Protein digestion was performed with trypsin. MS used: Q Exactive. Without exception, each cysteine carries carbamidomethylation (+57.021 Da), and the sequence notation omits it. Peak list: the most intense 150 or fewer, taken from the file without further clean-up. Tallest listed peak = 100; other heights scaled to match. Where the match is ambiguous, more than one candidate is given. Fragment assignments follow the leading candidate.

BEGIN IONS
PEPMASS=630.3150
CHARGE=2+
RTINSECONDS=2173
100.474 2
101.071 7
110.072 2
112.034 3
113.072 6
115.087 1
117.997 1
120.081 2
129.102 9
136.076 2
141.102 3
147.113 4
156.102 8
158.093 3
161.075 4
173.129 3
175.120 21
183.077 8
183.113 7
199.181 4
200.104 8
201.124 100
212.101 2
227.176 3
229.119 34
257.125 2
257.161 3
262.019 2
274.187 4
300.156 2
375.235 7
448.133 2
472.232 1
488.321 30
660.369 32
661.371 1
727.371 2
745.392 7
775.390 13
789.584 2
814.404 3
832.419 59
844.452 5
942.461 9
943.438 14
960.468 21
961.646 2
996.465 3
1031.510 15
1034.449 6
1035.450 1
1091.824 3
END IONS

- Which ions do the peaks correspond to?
    175.120 y1 +R
  274.187 y2 +V
  375.235 y3 +T
  488.321 y4 +L
  660.369 y6 +GD
  775.390 y7 +D
  832.419 y8 +G
  960.468 y9 +Q
  1031.510 y10 +A
  229.119 b2 +DI
  300.156 b3 +A
  158.093 y1-NH3
  257.161 y2-NH3
  814.404 y8-H2O
  942.461 y9-H2O
  943.438 y9-NH3
  472.232 y9-NH3++
  201.124 a2
  200.104 int. AQ
  257.125 int. AQG
  101.071 imm Q
  661.371 y6 isotope

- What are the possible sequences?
  DIAQGDGDLTVR, probability 99%